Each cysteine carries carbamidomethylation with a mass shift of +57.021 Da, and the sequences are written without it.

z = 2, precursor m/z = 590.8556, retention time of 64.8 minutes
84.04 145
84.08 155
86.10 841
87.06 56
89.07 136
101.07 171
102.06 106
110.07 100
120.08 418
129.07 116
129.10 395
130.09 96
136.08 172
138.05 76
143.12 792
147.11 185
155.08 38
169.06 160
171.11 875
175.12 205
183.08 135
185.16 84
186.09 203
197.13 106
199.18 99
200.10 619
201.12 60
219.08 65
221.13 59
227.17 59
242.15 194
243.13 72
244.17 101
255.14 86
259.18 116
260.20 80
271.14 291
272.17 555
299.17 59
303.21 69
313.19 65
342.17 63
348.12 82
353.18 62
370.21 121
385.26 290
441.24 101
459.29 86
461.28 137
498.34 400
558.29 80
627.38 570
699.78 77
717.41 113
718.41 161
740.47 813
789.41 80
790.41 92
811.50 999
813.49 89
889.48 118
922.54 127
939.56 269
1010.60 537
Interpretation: AVAQALEIIPR (almost certain, 99%)
Modifications: none
Calculated monoisotopic mass: 1179.6976 Da
Cleavages seen: 9 of 10
Fragment matches: 84.04 (imm E-H2O); 86.10 (imm L/I); 101.07 (imm Q); 102.06 (imm E); 143.12 (a2); 171.11 (b2); 175.12 (y1); 199.18 (internal II-CO); 200.10 (internal AQ); 227.17 (internal II); 242.15 (b3); 243.13 (internal LE); 255.14 (y2-NH3); 271.14 (internal AQA); 272.17 (y2); 299.17 (internal VAQ); 313.19 (internal QAL); 353.18 (b4-NH3); 370.21 (b4); 385.26 (y3); 441.24 (b5); 461.28 (y8-H2O 2+); 498.34 (y4); 627.38 (y5); 740.47 (y6); 811.50 (y7); 922.54 (y8-NH3); 939.56 (y8); 1010.60 (y9)

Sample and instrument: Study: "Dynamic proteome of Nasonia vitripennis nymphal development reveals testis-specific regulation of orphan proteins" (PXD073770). Organism of origin: Nasonia vitripennis. Enzyme used for proteolysis: trypsin. Which instrument? Q Exactive HF.